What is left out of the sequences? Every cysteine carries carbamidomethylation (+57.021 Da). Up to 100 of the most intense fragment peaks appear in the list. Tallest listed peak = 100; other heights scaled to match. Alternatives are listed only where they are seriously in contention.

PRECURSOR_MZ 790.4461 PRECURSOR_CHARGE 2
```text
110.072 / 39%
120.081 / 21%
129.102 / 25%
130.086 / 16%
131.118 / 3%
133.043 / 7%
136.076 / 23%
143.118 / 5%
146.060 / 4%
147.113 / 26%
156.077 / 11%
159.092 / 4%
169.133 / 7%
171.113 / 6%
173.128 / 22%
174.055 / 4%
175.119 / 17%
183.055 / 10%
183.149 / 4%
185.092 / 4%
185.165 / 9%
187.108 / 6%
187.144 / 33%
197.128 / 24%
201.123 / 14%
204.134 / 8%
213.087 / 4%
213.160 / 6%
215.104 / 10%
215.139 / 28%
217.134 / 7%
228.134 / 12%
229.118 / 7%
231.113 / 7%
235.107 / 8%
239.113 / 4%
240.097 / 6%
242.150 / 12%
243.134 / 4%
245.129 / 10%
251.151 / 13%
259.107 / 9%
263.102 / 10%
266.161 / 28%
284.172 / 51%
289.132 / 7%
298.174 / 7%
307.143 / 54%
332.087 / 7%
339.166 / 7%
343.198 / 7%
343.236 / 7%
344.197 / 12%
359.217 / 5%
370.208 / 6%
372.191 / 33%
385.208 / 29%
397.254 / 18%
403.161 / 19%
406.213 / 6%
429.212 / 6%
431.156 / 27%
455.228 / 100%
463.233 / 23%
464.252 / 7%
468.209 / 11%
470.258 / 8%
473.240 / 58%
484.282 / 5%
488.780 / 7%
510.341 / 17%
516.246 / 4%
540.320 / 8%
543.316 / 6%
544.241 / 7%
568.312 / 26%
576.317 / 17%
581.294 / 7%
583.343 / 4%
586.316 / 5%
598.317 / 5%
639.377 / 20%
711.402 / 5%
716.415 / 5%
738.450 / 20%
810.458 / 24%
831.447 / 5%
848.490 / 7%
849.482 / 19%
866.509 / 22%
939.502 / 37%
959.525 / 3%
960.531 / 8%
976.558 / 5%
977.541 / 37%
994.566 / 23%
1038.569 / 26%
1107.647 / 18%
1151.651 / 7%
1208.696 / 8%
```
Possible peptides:
#1 (pyro)-QFLTLQQVELLHK (99%)
Mods: cyclisation to pyroglutamate on the N-terminus | Chemical formula: C74H118N18O20 | Monoisotopic mass: 1578.8770 Da | Error: +0.4 ppm | Matched intensity: 58% | Bond coverage: 11 of 12 | Measured neutral mass: 1578.878 Da | Stretches of unproven order: Q1-F2
Peak assignments: [(455.228, "b_4-H2O"), (473.240, "b_4"), (284.172, "y_2"), (110.072, "imm(H)"), (977.541, "y_8-NH3"), (372.191, "b_3"), (187.144, "internal LT-CO"), (215.139, "internal LT"), (266.161, "y_2-H2O"), (568.312, "b_5-H2O"), (147.113, "y_1"), (129.102, "y_1-H2O"), (197.128, "internal LT-H2O"), (994.566, "y_8"), (866.509, "y_7"), (120.081, "imm(F)"), (738.450, "y_6"), (639.377, "y_5"), (849.482, "y_7-NH3"), (397.254, "y_3"), (1107.647, "y_9"), (510.341, "y_4"), (130.086, "y_1-NH3"), (201.123, "internal VE-CO"), (251.151, "internal LH"), (344.197, "a_3"), (228.134, "internal QV"), (242.150, "internal LQ"), (259.107, "b_2"), (470.258, "internal QVEL"), (1208.696, "y_10"), (848.490, "y_7-H2O"), (488.780, "y_8-H2O++"), (343.198, "internal TLQ"), (229.118, "internal VE"), (231.113, "a_2"), (370.208, "internal LQQ"), (976.558, "y_8-H2O"), (586.316, "b_5"), (243.134, "internal EL")]

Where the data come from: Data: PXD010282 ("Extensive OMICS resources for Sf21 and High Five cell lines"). Species listed for the study: Spodoptera frugiperda and Trichoplusia ni. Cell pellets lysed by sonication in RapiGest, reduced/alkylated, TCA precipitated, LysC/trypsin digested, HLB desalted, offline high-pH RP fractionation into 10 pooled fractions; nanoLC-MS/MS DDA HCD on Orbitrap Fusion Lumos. The sample: strain: Sf21; material: cells; extract: tryptic peptides, high pH reversed-phase prefractionated; method: MaxQuant Andromeda peak list, HCD FTMS. The proteins underwent trypsin digestion. Where isotope peaks gave a fragment's charge, it was converted to its singly charged m/z.